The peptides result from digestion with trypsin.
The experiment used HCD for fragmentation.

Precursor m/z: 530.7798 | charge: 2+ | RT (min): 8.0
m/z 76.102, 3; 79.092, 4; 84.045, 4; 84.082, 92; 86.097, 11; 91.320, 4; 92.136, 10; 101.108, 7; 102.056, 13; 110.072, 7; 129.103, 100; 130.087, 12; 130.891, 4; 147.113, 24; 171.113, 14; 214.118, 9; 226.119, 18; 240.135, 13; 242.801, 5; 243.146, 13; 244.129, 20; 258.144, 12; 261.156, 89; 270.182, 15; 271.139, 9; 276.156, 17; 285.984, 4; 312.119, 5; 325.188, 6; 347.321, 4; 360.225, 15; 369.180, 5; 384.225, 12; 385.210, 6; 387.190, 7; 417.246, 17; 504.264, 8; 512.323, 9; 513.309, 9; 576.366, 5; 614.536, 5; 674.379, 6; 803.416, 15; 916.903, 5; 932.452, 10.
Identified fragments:
y1-H2O+: 129.10
K-NH3 immonium: 84.08
y1+: 147.11
y2+: 276.16
y7+: 803.42
E immonium: 102.06
b2-H2O+: 240.14
b2+: 258.14
y1-NH3+: 130.09
y8+: 932.45
y4+: 504.26
a1+: 101.11
b3+: 387.19
y6+: 674.38
b3-H2O+: 369.18
E-H2O immonium: 84.05
ID: KEEAVVEEK [0.99]
Modifications: none
Share of listed intensity explained: 51%
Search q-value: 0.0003